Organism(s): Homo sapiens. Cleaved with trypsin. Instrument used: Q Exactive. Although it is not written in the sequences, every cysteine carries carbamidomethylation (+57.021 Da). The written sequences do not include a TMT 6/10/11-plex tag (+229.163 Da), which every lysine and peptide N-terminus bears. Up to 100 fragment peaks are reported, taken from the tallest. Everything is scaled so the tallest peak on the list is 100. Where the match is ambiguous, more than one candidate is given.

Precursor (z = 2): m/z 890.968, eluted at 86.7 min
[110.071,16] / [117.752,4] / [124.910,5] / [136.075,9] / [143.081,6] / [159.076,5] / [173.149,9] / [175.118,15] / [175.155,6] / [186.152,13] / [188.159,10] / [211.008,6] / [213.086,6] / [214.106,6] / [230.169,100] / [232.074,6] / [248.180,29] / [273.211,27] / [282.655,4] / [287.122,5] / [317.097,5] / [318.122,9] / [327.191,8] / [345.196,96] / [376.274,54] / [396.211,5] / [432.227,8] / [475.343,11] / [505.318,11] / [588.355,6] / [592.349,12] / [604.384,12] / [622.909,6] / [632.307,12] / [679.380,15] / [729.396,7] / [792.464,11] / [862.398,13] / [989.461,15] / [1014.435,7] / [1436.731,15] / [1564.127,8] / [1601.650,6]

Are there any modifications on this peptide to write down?
Yes: deamidation on N1.

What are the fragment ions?
m/z 376.274: y1 +K
m/z 505.318: y2 +E
m/z 592.349: y3 +S
m/z 679.380: y4 +S
m/z 792.464: y5 +L
m/z 1436.731: y11
m/z 345.196: b1 +N(deam)
m/z 432.227: b2 +S
m/z 632.307: b4 +AE
m/z 989.461: b7 +EEV
m/z 230.169: whole tag

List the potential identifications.
1) N(deam)SAEEEVLSSEK (firm, 99%)

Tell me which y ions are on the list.
y1, y2, y3, y4, y5 and y11.

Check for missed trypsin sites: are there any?
Missed sites: 0.

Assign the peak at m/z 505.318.
m/z 505.318 is due to y2, that is, the last 2 residues (EK), charge 1+.

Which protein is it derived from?
PHD finger protein 14 (PHF14, O94880), residues 83 to 94.